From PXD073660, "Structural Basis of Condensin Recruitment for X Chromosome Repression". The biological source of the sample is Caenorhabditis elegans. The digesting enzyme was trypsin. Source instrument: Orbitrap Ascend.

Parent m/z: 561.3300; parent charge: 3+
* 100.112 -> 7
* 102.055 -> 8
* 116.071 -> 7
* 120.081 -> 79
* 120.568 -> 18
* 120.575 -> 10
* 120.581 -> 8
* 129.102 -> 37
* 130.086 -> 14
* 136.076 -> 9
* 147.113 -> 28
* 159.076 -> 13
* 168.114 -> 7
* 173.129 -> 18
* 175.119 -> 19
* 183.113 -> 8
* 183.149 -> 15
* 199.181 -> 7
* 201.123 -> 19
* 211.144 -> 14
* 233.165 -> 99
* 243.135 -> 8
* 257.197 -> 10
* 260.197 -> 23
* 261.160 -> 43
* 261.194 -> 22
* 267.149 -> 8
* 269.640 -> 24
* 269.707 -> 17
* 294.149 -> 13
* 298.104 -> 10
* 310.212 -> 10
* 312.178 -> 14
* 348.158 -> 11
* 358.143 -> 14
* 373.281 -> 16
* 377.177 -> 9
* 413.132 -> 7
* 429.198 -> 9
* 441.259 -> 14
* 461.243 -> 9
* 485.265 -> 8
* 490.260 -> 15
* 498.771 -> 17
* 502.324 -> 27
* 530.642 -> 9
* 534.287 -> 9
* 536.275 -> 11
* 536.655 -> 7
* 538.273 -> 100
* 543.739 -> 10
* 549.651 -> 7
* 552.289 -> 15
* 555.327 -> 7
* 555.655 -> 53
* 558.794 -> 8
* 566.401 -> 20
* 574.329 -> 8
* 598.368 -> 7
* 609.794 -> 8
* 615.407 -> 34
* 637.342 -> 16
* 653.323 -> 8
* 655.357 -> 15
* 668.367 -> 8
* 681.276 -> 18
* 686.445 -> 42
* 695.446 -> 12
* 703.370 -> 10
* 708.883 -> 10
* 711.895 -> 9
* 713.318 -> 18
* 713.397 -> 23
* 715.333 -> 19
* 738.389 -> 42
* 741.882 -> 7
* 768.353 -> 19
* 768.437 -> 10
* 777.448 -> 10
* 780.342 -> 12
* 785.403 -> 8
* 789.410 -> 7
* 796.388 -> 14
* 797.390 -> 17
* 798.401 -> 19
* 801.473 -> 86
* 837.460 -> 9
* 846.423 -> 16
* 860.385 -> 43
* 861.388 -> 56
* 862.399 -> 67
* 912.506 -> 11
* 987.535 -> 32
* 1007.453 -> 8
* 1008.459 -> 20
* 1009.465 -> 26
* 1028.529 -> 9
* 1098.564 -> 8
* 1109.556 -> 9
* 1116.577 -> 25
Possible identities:
1. KKPLVEE[Carbamidomethyl]DALEILK [0.85]
Modified residues: carbamidomethylation on E7
Formula: C76H132N18O24
Monoisotopic mass: 1680.9662 Da
From protein: Condensin complex subunit capg-1 (capg-1, G5EFJ4)
Residues: 1101-1114
Order not fixed by the main ion series: P3-V5
Fragment ions: 147.11 is y1, 260.20 is y2, 373.28 is y3, 502.32 is y4, 615.41 is y5, 686.45 is y6, 801.47 is y7, 987.54 is y8, 1116.58 is y9, 558.79 is y9 2+, 713.40 is y12 2+, 777.45 is y13 2+, 257.20 is b2, 129.10 is b2 2+, 566.40 is b5, 695.45 is b6, 441.26 is b7 2+, 498.77 is b8 2+, 534.29 is b9 2+, 655.36 is b11 2+, 711.90 is b12 2+, 768.44 is b13 2+, 130.09 is y1-NH3, 485.27 is y8-H2O 2+, 1098.56 is y9-H2O, 490.26 is b8-NH3 2+, 555.33 is prec-H2O 3+, 555.66 is prec-NH3 3+, 310.21 is PLV internal, 429.20 is DALE internal, 102.06 is imm E